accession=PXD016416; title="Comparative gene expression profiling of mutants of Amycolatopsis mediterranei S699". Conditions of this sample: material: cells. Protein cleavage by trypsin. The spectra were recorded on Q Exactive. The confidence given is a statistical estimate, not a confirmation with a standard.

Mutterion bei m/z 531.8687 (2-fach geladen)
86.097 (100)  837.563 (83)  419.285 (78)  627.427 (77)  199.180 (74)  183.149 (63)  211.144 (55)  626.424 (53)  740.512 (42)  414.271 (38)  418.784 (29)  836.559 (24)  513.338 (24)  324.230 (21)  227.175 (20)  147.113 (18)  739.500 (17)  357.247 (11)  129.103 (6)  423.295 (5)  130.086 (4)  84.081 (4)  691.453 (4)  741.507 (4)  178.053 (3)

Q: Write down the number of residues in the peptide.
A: Number of residues: 10.

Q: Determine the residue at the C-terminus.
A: K, lysine.

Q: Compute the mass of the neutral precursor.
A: Evaluating 2 × (m/z − 1.00728) gives 1061.723 Da.

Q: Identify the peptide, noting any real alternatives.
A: LLPLLVGPLK
ID confidence: near certain

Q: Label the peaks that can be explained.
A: 84.081 = K-NH3 immonium, 86.097 = L/I immonium, 129.103 = y1-H2O, 130.086 = y1-NH3, 147.113 = y1, 183.149 = LP-CO internal, 199.180 = a2, 211.144 = LP internal, 227.175 = b2, 324.230 = b3, 357.247 = y3, 414.271 = y4, 418.784 = y8 2+, 423.295 = PLLV internal, 513.338 = y5, 626.424 = y6, 739.500 = y7, 836.559 = y8

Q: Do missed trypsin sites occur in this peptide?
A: None present.

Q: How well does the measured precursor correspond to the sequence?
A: The expected m/z is 531.8679, making the error +1.5 ppm.